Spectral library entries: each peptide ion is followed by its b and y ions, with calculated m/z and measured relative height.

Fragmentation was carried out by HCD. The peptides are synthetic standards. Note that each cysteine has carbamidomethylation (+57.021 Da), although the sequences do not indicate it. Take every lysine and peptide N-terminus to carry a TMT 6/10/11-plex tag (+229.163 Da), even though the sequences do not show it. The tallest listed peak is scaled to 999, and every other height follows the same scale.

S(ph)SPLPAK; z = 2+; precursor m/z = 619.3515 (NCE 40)
376.276	290	y1
397.169	140	b1
447.313	50	y2
484.201	30	b2
544.366	999	y3
657.450	70	y4
694.337	30	b4
754.502	230	y5
841.534	100	y6

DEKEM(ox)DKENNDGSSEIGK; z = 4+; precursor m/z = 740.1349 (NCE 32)
345.197	111	b1
376.276	111	y1
433.297	999	y2
480.774	111	b4^2+
546.381	555	y3
611.805	222	b6^2+
675.424	222	y4
684.677	999	b11^3+
732.695	222	b13^3+
761.705	111	b14^3+
762.456	222	y5
804.719	555	b15^3+
842.414	222	b16^3+
868.465	444	y12^2+
906.509	666	y7

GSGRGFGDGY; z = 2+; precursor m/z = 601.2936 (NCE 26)
182.081	20	y1
239.103	30	y2
396.222	10	b6^2+
424.732	10	b7^2+
482.246	999	b8^2+
510.757	40	b9^2+
587.346	20	b4
615.241	10	y6

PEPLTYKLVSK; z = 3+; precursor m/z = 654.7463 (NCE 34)
376.276	250	y1
456.266	624	b2
463.308	375	y2
562.376	250	y3
644.389	375	b7^2+
675.460	250	y4
700.931	250	b8^2+
750.466	250	b9^2+
753.987	999	y9^2+